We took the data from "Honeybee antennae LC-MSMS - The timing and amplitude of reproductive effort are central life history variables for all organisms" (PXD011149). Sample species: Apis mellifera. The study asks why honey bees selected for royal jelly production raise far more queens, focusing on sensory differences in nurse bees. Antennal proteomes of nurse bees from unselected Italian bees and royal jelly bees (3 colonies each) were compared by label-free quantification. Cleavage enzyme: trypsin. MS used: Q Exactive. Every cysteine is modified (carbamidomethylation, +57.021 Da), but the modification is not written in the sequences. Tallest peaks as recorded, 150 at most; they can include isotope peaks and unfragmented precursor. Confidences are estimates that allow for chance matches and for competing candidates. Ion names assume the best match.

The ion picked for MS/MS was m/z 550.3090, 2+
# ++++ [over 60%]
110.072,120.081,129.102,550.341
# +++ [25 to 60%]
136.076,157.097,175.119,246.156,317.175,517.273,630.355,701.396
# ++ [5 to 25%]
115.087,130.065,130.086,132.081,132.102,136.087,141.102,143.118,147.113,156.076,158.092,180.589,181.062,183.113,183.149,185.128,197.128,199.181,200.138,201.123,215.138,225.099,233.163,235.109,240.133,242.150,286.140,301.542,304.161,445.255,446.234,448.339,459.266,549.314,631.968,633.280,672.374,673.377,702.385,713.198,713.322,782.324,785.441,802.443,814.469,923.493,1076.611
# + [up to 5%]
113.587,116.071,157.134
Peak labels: y1 = 175.119, y2 = 246.156, y4 = 446.234, y5 = 517.273, y6 = 630.355, y7 = 701.396, b2 = 157.097, b3 = 286.140, y1-NH3 = 158.092, a2 = 129.102
Putative peptide: GVELALAAEAR
Confidence in the match: 99%
Molecular formula: C47H82N14O16; Mass error: +0.1 ppm; Share of listed intensity explained: 33%; Residues the ladder does not order: G1-V2, A8-E9